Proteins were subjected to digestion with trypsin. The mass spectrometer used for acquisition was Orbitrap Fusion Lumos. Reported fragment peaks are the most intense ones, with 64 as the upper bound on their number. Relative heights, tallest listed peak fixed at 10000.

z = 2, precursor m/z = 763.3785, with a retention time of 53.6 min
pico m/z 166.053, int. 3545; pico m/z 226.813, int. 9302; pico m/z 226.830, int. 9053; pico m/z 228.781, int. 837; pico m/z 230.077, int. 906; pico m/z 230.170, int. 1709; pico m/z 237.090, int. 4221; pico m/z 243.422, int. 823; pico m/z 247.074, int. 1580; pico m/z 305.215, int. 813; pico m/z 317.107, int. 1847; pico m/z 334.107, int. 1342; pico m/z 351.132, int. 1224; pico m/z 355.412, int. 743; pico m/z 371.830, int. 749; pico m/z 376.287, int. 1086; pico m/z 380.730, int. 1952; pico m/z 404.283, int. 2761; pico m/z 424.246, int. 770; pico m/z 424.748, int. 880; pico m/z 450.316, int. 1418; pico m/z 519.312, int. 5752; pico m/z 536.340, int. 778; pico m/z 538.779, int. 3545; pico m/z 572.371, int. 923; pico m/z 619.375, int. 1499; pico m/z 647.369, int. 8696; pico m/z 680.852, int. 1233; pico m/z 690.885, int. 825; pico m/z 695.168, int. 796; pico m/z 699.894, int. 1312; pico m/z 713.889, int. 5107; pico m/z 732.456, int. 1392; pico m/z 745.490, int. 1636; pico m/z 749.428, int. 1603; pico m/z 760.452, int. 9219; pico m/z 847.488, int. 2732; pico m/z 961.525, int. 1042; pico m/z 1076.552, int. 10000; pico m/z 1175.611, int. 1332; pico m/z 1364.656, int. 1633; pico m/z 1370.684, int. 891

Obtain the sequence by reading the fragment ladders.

Charge 2+ and m/z 763.3785 put the neutral mass of the precursor at 1524.742 Da.

y ladder from the C-terminus, baseline water + proton = 19.018:
y1 166.053: +147.035 = M(+15.99)
y2 237.090: +71.037 = A
y3 351.132: +114.042 = N
MH+ exceeds the last y ion by 1174.62, corresponding to an unread stretch

Beginning at a proton (1.007), read the b ions from the N-terminus:
b1 404.283: +403.276 = V with the terminal +304.21
b2 519.312: +115.029 = D
b3 647.369: +128.057 = Q
b4 760.452: +113.083 = L/I
b5 847.488: +87.036 = S
b6 961.525: +114.037 = N
b7 1076.552: +115.027 = D
b8 1175.611: +99.059 = V
How far from the last b ion to MH+ minus water? 332.13 = an unread stretch

The peptide comes out as [TMTpro]-VDQLSNDVNAM[Oxidation], calculated mass 1524.741 Da. Note that the steps do not separate L from I.

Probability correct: 0.99
What each peak is: [(1076.55, "b7"), (760.45, "b4"), (647.37, "b3"), (519.31, "b2"), (237.09, "y2"), (166.05, "y1"), (404.28, "b1"), (847.49, "b5"), (317.11, "int(SND)"), (619.38, "a3"), (732.46, "a4"), (334.11, "y3-17"), (1175.61, "b8"), (351.13, "y3"), (376.29, "a1"), (961.53, "b6"), (230.08, "int(ND)"), (305.22, "whole tag")]